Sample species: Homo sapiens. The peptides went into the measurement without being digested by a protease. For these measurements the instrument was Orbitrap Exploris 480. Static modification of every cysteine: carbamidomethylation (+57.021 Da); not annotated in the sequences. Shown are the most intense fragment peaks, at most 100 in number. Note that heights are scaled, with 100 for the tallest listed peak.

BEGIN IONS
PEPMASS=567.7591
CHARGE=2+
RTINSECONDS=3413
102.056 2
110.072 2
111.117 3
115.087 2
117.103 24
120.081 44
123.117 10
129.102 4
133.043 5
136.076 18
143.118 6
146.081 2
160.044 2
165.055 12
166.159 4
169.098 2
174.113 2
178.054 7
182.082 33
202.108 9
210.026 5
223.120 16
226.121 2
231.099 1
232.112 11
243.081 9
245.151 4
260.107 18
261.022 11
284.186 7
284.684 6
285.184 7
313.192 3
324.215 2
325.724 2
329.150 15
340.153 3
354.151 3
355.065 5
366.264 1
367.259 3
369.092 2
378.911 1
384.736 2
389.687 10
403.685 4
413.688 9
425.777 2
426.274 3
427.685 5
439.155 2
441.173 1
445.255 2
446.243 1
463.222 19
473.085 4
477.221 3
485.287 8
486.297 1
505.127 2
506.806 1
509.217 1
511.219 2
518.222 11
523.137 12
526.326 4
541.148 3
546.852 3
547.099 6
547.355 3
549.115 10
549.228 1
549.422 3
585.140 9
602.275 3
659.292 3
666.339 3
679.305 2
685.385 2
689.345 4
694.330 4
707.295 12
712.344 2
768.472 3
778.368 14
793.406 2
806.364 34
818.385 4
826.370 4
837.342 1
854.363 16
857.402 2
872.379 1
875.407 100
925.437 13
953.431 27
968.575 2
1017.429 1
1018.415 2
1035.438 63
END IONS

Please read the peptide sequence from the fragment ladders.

The precursor is at m/z 567.7591, its charge is 2+, and its neutral mass is 1133.504 Da.

Take water plus a proton (19.018) as the start and read the y series from the C-terminus:
y1 182.082: +163.064 = Y
y2 329.150: +147.068 = F
y ion 689.345: +360.195 = a stretch that the mass alone does not identify
y ion 818.385: +129.040 = E
y ion 875.407: +57.022 = G
y ion 1035.438: +160.031 = C(+57.02)
Going from the last y ion to the whole peptide (MH+): 99.07 = V

b series read N-terminus first; origin at a proton (1.007):
b2 260.107: +259.100 = maybe C(+57.02) + V, or M + Q; order not shown
b ion 602.275: +342.168 = maybe R + W; order not shown
b ion 659.292: +57.017 = G
b ion 806.364: +147.072 = F
b ion 953.431: +147.067 = F
Step from the last b ion to MH+ less water: 163.07 = Y

b 602.275 plus y 689.345 differs from the neutral mass plus two protons by 156.10 = R

The peptide comes out as VCGERGFFY, calculated mass 1133.496 Da.

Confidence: 99%
What each peak is: imm. E (102.056), imm. F (120.081), imm. C(cam) (133.043), imm. Y (136.076), y1 (182.082), a2 (232.112), b2 (260.107), y2 (329.150), b7^2 (403.685), b8^2 (477.221), y8-18^2 (509.217), y8^2 (518.222), b5 (602.275), b6 (659.292), y5 (689.345), a7 (778.368), b7 (806.364), y6 (818.385), y7-18 (857.402), y7 (875.407), a8 (925.437), b8 (953.431), y8-18 (1017.429), y8-17 (1018.415), y8 (1035.438)